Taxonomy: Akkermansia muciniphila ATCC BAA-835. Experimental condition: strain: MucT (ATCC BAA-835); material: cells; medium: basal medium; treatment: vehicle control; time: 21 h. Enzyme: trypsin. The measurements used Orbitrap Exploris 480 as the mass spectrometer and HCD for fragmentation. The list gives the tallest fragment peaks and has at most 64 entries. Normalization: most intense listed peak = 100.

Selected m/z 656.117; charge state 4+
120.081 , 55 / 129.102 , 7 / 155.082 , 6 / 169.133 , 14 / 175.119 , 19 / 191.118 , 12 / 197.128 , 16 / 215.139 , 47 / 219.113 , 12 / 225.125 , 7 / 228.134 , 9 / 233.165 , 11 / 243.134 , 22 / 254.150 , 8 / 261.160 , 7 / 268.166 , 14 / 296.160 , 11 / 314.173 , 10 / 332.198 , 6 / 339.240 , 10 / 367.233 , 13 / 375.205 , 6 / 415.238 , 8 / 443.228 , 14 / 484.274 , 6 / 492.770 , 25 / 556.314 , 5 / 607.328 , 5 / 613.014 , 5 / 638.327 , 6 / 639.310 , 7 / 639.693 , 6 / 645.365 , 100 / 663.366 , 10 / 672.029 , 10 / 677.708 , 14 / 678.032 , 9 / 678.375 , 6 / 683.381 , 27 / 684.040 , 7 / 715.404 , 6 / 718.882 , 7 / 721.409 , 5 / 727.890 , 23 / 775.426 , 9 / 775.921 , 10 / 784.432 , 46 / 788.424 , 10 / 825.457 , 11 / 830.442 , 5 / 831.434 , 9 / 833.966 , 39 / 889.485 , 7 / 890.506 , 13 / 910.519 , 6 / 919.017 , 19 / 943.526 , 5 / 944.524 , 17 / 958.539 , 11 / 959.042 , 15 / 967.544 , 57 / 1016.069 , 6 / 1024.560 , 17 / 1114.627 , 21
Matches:
#1 ELAFLNPGLVIELIDEREAPARR (confidence 99%)
Molecular formula: C117H193N33O35; Intensity explained: 75%; Bonds covered: 12 of 22; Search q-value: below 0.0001; Protein match: DNA gyrase subunit B (gyrB, B2URM5); Organism: Akkermansia muciniphila; Neutral mass: 2620.439 Da; Stretches of unproven order: E1-L2, F4-L5, L13-D15, E16-R22
Peak labels: 175.12 is y1 +R, 492.77 is y8²⁺, 663.37 is y11²⁺ +LID, 727.89 is y12²⁺ +E, 784.43 is y13²⁺ +I, 833.97 is y14²⁺ +V, 556.31 is y14³⁺, 890.51 is y15²⁺ +L, 919.02 is y16²⁺ +G, 613.01 is y16³⁺, 967.54 is y17²⁺ +P, 645.37 is y17³⁺, 1024.56 is y18²⁺ +N, 683.38 is y18³⁺, 243.13 is b2 +EL, 314.17 is b3 +A, 718.88 is y12-H2O²⁺, 775.43 is y13-H2O²⁺, 775.92 is y13-NH3²⁺, 825.46 is y14-NH3²⁺, 958.54 is y17-H2O²⁺, 225.13 is b2-H2O, 296.16 is b3-H2O, 443.23 is b4-H2O, 215.14 is a2, 155.08 is int(PG), 191.12 is int(AF-CO), 219.11 is int(AF), 228.13 is int(LN), 233.17 is int(FL-CO), 261.16 is int(FL), 268.17 is int(PGL), 332.20 is int(LAF), 367.23 is int(PGLV), 375.21 is int(FLN), 120.08 is Imm-F, 959.04 is y17-H2O²⁺ isotope